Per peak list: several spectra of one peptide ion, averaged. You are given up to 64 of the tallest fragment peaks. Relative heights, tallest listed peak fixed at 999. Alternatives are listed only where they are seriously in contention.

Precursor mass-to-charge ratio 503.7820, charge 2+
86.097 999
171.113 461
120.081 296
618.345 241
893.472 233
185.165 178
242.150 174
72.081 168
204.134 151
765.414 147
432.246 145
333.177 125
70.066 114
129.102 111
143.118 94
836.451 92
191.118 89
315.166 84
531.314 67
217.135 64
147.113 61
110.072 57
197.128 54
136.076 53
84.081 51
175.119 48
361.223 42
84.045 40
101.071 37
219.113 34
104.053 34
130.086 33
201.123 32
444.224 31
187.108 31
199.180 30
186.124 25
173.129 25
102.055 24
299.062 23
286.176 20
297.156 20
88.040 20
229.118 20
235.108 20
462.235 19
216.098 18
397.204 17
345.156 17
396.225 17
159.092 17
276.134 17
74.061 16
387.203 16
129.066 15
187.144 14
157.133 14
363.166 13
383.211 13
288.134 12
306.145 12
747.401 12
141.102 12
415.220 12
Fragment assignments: 72.081 (imm. V), 84.045 (imm. E-H2O), 84.081 (imm. K-NH3), 86.097 (imm. L/I), 101.071 (internal-GA-CO), 102.055 (imm. E), 120.081 (imm. F), 129.066 (internal-GA), 129.102 (y1-H2O), 130.086 (y1-NH3), 143.118 (a2), 147.113 (y1), 171.113 (b2), 186.124 (y2-H2O), 187.108 (y2-NH3), 191.118 (internal-AF-CO), 201.123 (internal-VE-CO), 204.134 (y2), 219.113 (internal-AF), 229.118 (internal-VE), 235.108 (internal-FS), 242.150 (b3), 276.134 (internal-GAF), 286.176 (internal-SVV), 288.134 (internal-AFS-H2O), 306.145 (internal-AFS), 315.166 (y3-H2O), 333.177 (y3), 363.166 (internal-GAFS), 383.211 (y7++), 415.220 (y4-NH3), 432.246 (y4), 531.314 (y5), 618.345 (y6), 747.401 (y7-H2O), 765.414 (y7), 836.451 (y8), 893.472 (y9)
Top candidate: LGAFSVVEGK
ID confidence: 99%
PTMs: none | Bonds covered: 9 of 9 | Residues the ladder does not order: none

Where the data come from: Organism of origin: Escherichia coli. Fragmentation mode: HCD.